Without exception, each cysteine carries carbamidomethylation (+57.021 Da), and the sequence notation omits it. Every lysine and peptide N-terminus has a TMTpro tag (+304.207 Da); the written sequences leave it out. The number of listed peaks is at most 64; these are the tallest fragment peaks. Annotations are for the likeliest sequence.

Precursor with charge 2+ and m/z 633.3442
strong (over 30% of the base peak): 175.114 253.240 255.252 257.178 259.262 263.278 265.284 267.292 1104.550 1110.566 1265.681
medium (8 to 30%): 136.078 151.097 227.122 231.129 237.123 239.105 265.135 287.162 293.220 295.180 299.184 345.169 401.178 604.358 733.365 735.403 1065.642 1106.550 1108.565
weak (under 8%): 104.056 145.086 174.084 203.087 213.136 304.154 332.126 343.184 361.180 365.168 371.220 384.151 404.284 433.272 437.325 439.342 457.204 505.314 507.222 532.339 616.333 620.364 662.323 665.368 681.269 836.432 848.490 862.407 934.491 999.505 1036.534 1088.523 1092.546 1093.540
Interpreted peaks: 662.323 -> y5+, 733.365 -> y6+ +A, 862.407 -> y7+ +E, 404.284 -> b1+ +V, 604.358 -> b3+ +EA, 735.403 -> b4+ +M, 848.490 -> b5+ +L, 401.178 -> y3-NH3+, 1265.681 -> p+
Proposed sequence: VEAMLNER
Chance of being right: 90%
PTMs: only the fixed ones
Molecular formula: C47[13C]7H93N13[15N]2O17S
Cleavages seen: 5 of 7
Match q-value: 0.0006

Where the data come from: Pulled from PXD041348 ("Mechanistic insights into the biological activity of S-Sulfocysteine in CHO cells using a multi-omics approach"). Sample: Cricetulus griseus. Recorded for this sample: run type: fraction series; strain: CHO-K1 GS; material: cells; extract: tryptic peptides, high pH reversed-phase fraction; fraction: fraction 2. Proteolysis: trypsin. Source instrument: timsTOF Pro.